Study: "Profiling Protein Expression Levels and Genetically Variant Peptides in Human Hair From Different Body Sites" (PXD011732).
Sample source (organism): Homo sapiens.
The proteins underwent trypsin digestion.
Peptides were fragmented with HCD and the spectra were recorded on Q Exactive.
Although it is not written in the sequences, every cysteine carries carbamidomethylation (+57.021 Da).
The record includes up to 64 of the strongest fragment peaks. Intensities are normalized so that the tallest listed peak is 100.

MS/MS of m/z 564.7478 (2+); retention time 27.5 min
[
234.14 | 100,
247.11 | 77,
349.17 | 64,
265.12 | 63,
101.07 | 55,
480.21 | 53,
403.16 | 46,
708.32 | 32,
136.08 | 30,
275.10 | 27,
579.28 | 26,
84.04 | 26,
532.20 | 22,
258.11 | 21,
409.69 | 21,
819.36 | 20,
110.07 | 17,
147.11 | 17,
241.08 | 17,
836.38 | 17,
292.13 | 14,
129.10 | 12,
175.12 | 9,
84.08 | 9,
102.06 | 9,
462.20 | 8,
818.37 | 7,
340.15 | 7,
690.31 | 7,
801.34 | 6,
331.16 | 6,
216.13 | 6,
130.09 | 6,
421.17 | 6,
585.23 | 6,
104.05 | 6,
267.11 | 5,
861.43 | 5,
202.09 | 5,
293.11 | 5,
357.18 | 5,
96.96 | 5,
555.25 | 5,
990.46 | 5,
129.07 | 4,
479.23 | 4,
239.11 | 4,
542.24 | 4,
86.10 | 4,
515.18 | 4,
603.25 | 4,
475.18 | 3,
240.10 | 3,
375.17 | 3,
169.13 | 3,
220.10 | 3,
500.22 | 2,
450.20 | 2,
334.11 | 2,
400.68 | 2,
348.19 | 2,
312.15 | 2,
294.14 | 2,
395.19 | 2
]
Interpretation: EYQEVMN[Deamidated]SK
ID confidence: firm, 99%
Mods: deamidation on N7
Elemental formula: C47H73N11O19S
Calculated mass: 1127.4805 Da
Precursor error: +0.5 ppm
Share of listed intensity explained: 78%
Cleavages seen: 8 of 8
Order not shown by the fragments: none
Assigned peaks:
84.04  Imm-E-H2O
84.08  Imm-K-NH3
101.07  Imm-Q
102.06  a1
104.05  Imm-M
129.10  y1-H2O
130.09  y1-NH3
136.08  Imm-Y
147.11  y1
216.13  y2-H2O
234.14  y2
240.10  int(QE-H2O)
258.11  int(QE)
265.12  a2
275.10  b2-H2O
292.13  int(YQ)
293.11  b2
331.16  y3-H2O
334.11  int(MN[Deamidated]S)
349.17  y3
357.18  int(QEV)
403.16  b3-H2O
409.69  y7-H2O++
421.17  b3
462.20  y4-H2O
475.18  int(EVMN[Deamidated])
480.21  y4
500.22  y8++
532.20  b4-H2O
579.28  y5
690.31  y6-H2O
708.32  y6
818.37  y7-H2O
819.36  y7-NH3
836.38  y7